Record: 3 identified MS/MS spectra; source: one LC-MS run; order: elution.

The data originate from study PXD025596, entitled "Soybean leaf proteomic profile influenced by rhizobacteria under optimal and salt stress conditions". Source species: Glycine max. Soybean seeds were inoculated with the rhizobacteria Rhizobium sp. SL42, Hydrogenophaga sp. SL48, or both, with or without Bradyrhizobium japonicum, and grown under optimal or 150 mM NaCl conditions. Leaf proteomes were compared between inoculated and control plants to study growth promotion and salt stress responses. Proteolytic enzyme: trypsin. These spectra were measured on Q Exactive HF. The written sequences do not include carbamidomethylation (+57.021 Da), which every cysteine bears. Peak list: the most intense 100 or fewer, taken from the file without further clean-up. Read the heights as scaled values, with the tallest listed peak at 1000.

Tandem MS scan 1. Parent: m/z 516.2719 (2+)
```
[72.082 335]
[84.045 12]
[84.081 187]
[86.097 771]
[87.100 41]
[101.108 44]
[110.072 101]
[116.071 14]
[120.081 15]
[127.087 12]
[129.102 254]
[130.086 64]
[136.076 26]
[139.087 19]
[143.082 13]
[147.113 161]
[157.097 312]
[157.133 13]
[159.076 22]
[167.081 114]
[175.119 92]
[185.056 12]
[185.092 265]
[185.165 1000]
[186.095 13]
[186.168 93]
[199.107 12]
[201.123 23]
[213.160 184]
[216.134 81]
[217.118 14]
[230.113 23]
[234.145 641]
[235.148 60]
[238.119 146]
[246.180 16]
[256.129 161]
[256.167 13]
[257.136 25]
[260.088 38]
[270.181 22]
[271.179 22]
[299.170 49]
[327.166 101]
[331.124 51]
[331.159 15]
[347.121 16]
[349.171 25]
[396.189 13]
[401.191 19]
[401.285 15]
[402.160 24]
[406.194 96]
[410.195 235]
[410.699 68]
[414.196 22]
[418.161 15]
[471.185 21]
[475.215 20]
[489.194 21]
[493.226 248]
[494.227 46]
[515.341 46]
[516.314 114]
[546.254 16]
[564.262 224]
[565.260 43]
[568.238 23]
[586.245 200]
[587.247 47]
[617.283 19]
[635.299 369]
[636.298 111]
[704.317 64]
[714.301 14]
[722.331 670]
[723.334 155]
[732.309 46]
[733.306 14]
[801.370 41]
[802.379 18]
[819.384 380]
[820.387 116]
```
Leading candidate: LVPSAASGDSK
Conf.: 99%
Not ruled out: -
Labelled peaks: 72.082 (immonium V), 84.081 (immonium K-NH3), 86.097 (immonium L/I), 87.100 (immonium L/I iso1), 101.108 (immonium K), 129.102 (y(1)-H2O), 130.086 (y(1)-NH3), 143.082 (internal-AA), 147.113 (y(1)), 157.097 (internal-PS-CO), 159.076 (internal-SA), 167.081 (internal-PS-H2O), 185.092 (internal-PS), 185.165 (a(2)), 186.095 (internal-PS iso1), 186.168 (a(2) iso1), 213.160 (b(2)), 216.134 (y(2)-H2O), 217.118 (y(2)-NH3), 230.113 (internal-SAA), 234.145 (y(2)), 235.148 (y(2) iso1), 238.119 (internal-PSA-H2O), 256.129 (internal-PSA), 260.088 (internal-SGD), 327.166 (internal-PSAA), 331.124 (internal-ASGD), 331.159 (y(3)-H2O), 347.121 (internal-SGDS), 349.171 (y(3)), 401.191 (y(9)-H2O²⁺), 406.194 (y(4)), 410.195 (y(9)²⁺), 410.699 (y(9)²⁺ iso1), 414.196 (internal-PSAAS), 475.215 (y(5)-H2O), 493.226 (y(5)), 494.227 (y(5) iso1), 546.254 (y(6)-H2O), 564.262 (y(6)), 565.260 (y(6) iso1), 617.283 (y(7)-H2O), 635.299 (y(7)), 636.298 (y(7) iso1), 704.317 (y(8)-H2O), 722.331 (y(8)), 723.334 (y(8) iso1), 801.370 (y(9)-H2O), 802.379 (y(9)-H2O iso1), 819.384 (y(9)), 820.387 (y(9) iso1)

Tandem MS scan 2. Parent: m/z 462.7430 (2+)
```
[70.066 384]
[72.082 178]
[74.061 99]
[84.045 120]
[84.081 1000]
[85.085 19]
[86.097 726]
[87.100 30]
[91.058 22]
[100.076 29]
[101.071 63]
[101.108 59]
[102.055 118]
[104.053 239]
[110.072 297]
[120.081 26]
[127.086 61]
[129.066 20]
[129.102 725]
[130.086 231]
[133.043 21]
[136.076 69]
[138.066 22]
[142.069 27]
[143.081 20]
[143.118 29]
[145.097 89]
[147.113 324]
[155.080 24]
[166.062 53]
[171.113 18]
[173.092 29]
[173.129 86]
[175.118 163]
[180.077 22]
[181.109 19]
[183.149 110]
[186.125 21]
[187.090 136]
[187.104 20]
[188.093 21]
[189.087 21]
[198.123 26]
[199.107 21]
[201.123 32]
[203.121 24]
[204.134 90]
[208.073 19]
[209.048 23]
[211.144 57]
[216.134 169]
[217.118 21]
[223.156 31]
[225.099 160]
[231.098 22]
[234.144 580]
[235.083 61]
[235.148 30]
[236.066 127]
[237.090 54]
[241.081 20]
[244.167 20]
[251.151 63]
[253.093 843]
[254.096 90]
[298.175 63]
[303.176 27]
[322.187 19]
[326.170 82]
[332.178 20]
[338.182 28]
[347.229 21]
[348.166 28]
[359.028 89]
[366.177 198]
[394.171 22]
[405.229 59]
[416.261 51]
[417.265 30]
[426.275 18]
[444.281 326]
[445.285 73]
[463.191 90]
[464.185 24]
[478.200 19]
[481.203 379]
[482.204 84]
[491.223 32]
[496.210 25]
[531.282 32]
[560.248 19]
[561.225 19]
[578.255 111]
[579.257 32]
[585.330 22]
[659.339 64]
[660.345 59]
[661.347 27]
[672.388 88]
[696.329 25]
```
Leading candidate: DHLDPISK
Conf.: 99%
Not ruled out: -
Labelled peaks: 70.066 (immonium P), 84.081 (immonium K-NH3), 85.085 (immonium K-NH3 iso1), 86.097 (immonium L/I), 87.100 (immonium L/I iso1), 101.108 (immonium K), 110.072 (immonium H), 129.102 (y(1)-H2O), 130.086 (y(1)-NH3), 147.113 (y(1)), 173.129 (internal-IS-CO), 183.149 (internal-PI-CO), 201.123 (internal-IS), 211.144 (internal-PI), 216.134 (y(2)-H2O), 217.118 (y(2)-NH3), 223.156 (internal-HL-CO), 225.099 (a(2)), 234.144 (y(2)), 235.083 (b(2)-H2O), 235.148 (y(2) iso1), 251.151 (internal-HL), 253.093 (b(2)), 254.096 (b(2) iso1), 298.175 (internal-PIS), 326.170 (internal-LDP), 338.182 (a(3)), 347.229 (y(3)), 348.166 (b(3)-H2O), 366.177 (b(3)), 405.229 (y(7)²⁺), 426.275 (y(4)-H2O), 444.281 (y(4)), 445.285 (y(4) iso1), 481.203 (b(4)), 482.204 (b(4) iso1), 560.248 (b(5)-H2O), 578.255 (b(5)), 579.257 (b(5) iso1), 672.388 (y(6))

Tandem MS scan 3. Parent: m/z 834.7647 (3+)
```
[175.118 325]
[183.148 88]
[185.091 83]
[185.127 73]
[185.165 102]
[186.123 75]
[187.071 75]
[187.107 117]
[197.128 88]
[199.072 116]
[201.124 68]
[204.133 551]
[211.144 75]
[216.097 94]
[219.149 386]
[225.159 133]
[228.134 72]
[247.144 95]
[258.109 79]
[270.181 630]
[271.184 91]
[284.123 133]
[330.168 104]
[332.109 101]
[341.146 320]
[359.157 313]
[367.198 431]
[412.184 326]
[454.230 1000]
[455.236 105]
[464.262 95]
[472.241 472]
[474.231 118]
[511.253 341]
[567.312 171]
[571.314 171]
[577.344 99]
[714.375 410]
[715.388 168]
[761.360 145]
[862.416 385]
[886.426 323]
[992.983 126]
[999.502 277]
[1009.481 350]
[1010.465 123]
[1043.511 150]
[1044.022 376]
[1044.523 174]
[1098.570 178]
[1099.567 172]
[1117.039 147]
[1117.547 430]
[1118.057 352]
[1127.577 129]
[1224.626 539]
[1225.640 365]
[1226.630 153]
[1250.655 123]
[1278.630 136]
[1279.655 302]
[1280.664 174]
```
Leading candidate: GIVFTTDRPYQPGEQVFISYGK
Conf.: 90%
Not ruled out: -
Labelled peaks: 186.123 (y(2)-H2O), 187.107 (y(2)-NH3), 204.133 (y(2)), 270.181 (b(3)), 271.184 (b(3) iso1), 284.123 (internal-PGE), 367.198 (y(3)), 412.184 (internal-QPGE), 454.230 (y(4)), 455.236 (y(4) iso1), 474.231 (internal-TTDR), 511.253 (internal-FISY), 567.312 (y(5)), 714.375 (y(6)), 886.426 (b(16)-NH3²⁺), 992.983 (y(17)²⁺), 1043.511 (y(18)²⁺), 1117.039 (y(19)²⁺), 1127.577 (y(10)), 1224.626 (y(11)), 1225.640 (y(11) iso1), 1250.655 (a(11)), 1278.630 (b(11))